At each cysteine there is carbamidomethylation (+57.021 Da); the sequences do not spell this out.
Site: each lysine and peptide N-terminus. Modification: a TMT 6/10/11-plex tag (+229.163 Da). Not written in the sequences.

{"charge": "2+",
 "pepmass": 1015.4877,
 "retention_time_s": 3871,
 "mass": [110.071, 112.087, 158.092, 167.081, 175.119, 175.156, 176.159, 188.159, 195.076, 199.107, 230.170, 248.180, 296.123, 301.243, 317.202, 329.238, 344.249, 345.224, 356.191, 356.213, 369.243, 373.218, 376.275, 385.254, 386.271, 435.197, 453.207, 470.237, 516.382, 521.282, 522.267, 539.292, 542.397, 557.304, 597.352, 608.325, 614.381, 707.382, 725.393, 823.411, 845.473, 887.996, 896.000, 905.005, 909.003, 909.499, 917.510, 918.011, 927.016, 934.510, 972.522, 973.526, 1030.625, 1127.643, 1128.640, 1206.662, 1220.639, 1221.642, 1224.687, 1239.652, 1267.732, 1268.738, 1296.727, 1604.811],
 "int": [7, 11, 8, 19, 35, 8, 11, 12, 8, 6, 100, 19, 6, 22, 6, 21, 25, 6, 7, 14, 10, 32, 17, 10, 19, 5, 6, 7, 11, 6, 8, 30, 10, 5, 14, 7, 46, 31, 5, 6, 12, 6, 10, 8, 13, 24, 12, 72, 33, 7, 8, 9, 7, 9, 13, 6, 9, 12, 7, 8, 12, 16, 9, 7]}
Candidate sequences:
1. RIDFTPVS(ph)PAPS(ph)PTR: 90%
2. RIDFT(ph)PVSPAPS(ph)PTR: 5%
The site of the modification is ambiguous.
Elemental formula: C81[13C]4H139N22[15N]O30P2
Calculated monoisotopic mass: 2028.9638 Da
Precursor error: -1.5 ppm
Intensity explained: 37%
Source protein: PABIR family member 2 (PABIR2, Q7Z309)
Order not fixed by the main ion series: I2-D3, F4-S12, P13-T14
Marked peaks for the first candidate: 112.087 [Imm-R-NH3] | 158.092 [y1-NH3] | 175.119 [y1] | 230.170 [tag ion] | 356.191 [y3-NH3] | 373.218 [y3] | 386.271 [b1] | 539.292 [y5-H3PO4] | 597.352 [b3-NH3] | 614.381 [b3] | 707.382 [y7-H3PO4] | 845.473 [b5-NH3] | 1127.643 [b8-H3PO4] | 1224.687 [b9-H3PO4]

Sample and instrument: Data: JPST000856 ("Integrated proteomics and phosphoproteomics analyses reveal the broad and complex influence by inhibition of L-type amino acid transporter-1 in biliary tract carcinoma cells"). Organism: Homo sapiens. The sample: strain: KKU-213; material: biliary tract cancer cells; extract: IMAC phosphopeptide enrichment. Digestion enzyme: trypsin. Acquisition was done on Q Exactive.